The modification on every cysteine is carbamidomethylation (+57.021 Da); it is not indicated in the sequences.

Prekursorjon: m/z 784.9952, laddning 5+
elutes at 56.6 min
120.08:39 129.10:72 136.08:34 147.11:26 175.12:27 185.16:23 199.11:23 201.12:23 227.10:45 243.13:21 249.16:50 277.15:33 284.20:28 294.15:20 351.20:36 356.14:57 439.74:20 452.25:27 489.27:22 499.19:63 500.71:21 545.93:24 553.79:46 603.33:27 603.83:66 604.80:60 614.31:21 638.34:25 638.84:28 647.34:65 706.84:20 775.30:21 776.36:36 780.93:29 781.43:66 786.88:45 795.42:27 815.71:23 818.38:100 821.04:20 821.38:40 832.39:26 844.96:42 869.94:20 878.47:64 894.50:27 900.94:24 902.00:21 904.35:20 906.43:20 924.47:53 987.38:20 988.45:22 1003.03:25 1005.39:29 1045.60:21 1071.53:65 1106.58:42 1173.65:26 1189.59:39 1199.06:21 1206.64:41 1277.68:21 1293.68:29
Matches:
1. KGPAPELQGVEVALAPEELELDPM[+15.9949]AMTQKYEEHVR: weak, 55%
2. KGPAPELQGVEVALAPEELELDPMAM[+15.9949]TQKYEEHVR: very weak, 35%
The doubt is over which residue is modified.
Source protein: Splicing factor 3B subunit 2 (SF3B2, Q13435)
Location: 815-849
Measured neutral mass: 3919.940 Da
Fragment assignments under the best match:
136.08  immonium Y
175.12  y1
284.20  internal VAL
356.14  internal PEE
439.74  b9²⁺
489.27  b10²⁺
545.93  y13³⁺
553.79  b11²⁺
603.33  b12²⁺
638.84  b13²⁺
818.38  y13²⁺
821.04  y20³⁺
821.38  y20³⁺ isotope
832.39  y6
878.47  b9
988.45  y16-NH3²⁺
1106.58  b11
1189.59  y9

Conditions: The biological material was derived from Homo sapiens. Experimental condition: clinical group: histologically normal; time: fetal; material: testis; extract: basic reversed-phase peptide fractionation; method: basic reversed-phase fractionation, LTQ Orbitrap Elite; fraction: 06. Proteins were subjected to digestion with trypsin. Peptide fragmentation: HCD.